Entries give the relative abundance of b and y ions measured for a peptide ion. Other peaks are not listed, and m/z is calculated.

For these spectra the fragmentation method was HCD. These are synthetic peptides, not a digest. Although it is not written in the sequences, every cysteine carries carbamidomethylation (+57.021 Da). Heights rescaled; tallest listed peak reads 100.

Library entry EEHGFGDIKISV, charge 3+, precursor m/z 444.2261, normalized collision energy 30
118.086 69 y1
205.118 50 y2
396.151 9 b3
446.297 100 y4
453.173 18 b4
559.381 31 y5
600.241 14 b5
657.263 11 b6
674.408 17 y6
731.430 10 y7
772.290 45 b7
885.374 35 b8

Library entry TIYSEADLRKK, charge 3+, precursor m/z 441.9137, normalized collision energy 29
147.113 7 y1
215.139 12 b2
272.700 3 y4++
275.208 1 y2
365.732 3 y6++
430.253 7 y7++
431.309 2 y3
473.769 26 y8++
544.393 10 y4
555.301 100 y9++
611.843 5 y10++
659.420 8 y5
730.457 14 y6
859.500 13 y7
946.532 14 y8

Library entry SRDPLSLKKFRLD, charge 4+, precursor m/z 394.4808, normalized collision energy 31
180.087 7 b3++
228.614 2 b4++
244.140 9 b2
336.206 3 y8+++
339.700 2 y5++
359.167 100 b3
403.230 6 y3
403.748 35 y6++
406.252 5 y10+++
456.220 83 b4
460.290 12 y7++
503.806 99 y8++
550.298 33 y4
560.348 13 y9++
569.304 5 b5
608.874 2 y10++
656.336 1 b6
678.393 50 y5
806.488 21 y6